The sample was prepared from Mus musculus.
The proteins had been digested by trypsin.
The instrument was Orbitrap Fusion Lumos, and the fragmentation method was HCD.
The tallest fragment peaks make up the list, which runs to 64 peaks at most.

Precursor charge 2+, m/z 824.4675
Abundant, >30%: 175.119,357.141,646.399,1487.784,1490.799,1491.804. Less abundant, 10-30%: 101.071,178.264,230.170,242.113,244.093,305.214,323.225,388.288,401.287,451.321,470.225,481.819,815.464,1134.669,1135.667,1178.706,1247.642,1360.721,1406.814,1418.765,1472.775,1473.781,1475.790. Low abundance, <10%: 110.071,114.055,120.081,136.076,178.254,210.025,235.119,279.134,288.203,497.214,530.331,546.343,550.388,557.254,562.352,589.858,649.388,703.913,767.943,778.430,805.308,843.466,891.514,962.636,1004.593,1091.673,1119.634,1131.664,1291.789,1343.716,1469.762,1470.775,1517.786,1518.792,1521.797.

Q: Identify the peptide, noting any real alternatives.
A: [Acetyl]-AQDLSEK[TMTpro]ELLR
Assignment confidence: very strong

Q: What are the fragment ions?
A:
ion	m/z
y1+	175.119
y2+	288.203
y3+	401.287
y4+	530.331
y5+	962.636
y5++	481.819
y6+	1091.673
y6++	546.343
y7+	1178.706
y7++	589.858
y8+	1291.789
y8++	646.399
y9+	1406.814
y9++	703.913
y10++	767.943
b1+	114.055
b2+	242.113
b3+	357.141
b4+	470.225
b5+	557.254
b8+	1247.642
b9+	1360.721
precursor-H2O++	815.464
internal SEK[TMTpro]	649.388
internal SEK[TMTpro]E	778.430
Imm-Q	101.071
whole tag	305.214

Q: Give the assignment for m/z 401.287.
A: The identity of the m/z 401.287 peak is y3+: the last 3 residues (LLR), charge 1+.

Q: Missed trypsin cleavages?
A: 1 missed: after K7.

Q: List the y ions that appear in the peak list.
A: y1, y2, y3, y4, y5, y6, y7, y8, y9 and y10.